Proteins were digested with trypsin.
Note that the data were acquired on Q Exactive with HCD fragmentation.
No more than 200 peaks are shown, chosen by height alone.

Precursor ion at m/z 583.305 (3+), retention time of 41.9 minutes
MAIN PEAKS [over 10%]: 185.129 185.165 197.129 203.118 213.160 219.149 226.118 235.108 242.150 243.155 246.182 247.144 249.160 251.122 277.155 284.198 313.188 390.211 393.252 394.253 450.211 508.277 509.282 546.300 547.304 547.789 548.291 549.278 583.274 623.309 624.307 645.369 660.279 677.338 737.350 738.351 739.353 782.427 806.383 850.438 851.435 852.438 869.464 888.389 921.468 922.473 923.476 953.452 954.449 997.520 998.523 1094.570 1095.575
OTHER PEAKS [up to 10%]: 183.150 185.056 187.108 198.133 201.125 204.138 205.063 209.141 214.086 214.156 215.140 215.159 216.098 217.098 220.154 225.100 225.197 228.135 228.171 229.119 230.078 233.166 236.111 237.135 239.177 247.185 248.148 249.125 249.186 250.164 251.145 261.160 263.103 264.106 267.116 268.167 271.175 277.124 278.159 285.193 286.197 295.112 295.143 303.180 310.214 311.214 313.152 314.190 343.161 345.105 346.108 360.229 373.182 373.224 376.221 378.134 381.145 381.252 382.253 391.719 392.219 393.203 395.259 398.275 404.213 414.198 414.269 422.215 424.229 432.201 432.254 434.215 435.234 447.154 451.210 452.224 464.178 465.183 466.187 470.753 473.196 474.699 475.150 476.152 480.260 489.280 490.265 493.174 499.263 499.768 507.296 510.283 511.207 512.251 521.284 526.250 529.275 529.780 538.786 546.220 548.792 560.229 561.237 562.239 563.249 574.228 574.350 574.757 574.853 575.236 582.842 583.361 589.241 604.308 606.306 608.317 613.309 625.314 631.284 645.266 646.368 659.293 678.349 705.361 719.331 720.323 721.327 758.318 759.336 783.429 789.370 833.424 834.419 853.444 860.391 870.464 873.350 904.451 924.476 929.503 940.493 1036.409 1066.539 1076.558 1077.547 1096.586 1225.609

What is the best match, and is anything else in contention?
#1 YLVFMPGASHVGVSQR, probability 0.99

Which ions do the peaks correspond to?
y2 303.18; y3 390.21; y4 489.28; y5 546.30; y6 645.37; y7 782.43; y7(2+) 391.72; y8 869.46; y8(2+) 435.23; y9 940.49; y9(2+) 470.75; y10 997.52; y10(2+) 499.26; y11 1094.57; y11(2+) 547.79; y12 1225.61; y12(2+) 613.31; b2 277.16; b3 376.22; y3-NH3 373.18; y5-NH3 529.28; y11-H2O 1076.56; y11-NH3 1077.55; y11-H2O(2+) 538.79; y12-H2O(2+) 604.31; a2 249.16; int. LV-CO 185.17; int. VS 187.11; int. HV-CO 209.14; int. LV 213.16; int. SQ 216.10; int. VF-CO 219.15; int. SH 225.10; int. PGA 226.12; int. HV 237.14; int. VF 247.14; int. PGAS 313.15; int. LVF 360.23; int. PGASH 450.21; int. PGASHV 549.28; int. VF-CO iso1 220.15; int. VF iso1 248.15; a2 iso1 250.16; b2 iso1 278.16; y7(2+) iso1 392.22; y10(2+) iso1 499.77; y5 iso1 547.30; y11(2+) iso1 548.29; y11(2+) iso2 548.79; y6 iso1 646.37; y7 iso1 783.43; y8 iso1 870.46; y10 iso1 998.52; y11 iso1 1095.58; y11 iso2 1096.59

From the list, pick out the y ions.
y2, y3, y4, y5, y6, y7, y8, y9, y10, y11 and y12.

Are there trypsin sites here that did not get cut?
None present.

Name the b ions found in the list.
b2 and b3.